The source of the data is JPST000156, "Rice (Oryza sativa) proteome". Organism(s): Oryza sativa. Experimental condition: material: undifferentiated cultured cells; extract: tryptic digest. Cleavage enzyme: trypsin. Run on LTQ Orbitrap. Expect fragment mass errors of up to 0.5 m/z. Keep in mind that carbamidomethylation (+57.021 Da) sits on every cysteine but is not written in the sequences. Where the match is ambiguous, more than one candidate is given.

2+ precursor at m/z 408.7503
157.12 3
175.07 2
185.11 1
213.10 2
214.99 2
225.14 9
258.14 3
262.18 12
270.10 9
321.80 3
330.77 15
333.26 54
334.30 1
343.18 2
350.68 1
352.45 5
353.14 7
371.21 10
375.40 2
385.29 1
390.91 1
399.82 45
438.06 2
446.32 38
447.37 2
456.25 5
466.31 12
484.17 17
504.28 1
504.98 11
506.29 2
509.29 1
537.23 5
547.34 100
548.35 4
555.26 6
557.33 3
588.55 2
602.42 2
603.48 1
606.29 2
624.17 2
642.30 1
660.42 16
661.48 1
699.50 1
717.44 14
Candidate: VGITIASR [0.99]
Molecular formula: C35H65N11O11
Intensity explained: 81%
Backbone bonds with an ion: 6 of 7
Precursor neutral mass: 815.486 Da
Order not shown by the fragments: S7-R8
Peaks accounted for:
* 262.18 = y2
* 333.26 = y3
* 446.32 = y4
* 547.34 = y5
* 660.42 = y6
* 330.77 = y6^2
* 717.44 = y7
* 270.10 = b3
* 371.21 = b4
* 555.26 = b6
* 353.14 = b4-H2O
* 466.31 = b5-H2O
* 537.23 = b6-H2O
* 343.18 = a4
* 456.25 = a5
* 399.82 = parent-H2O^2
* 447.37 = y4 13C
* 548.35 = y5 13C
* 661.48 = y6 13C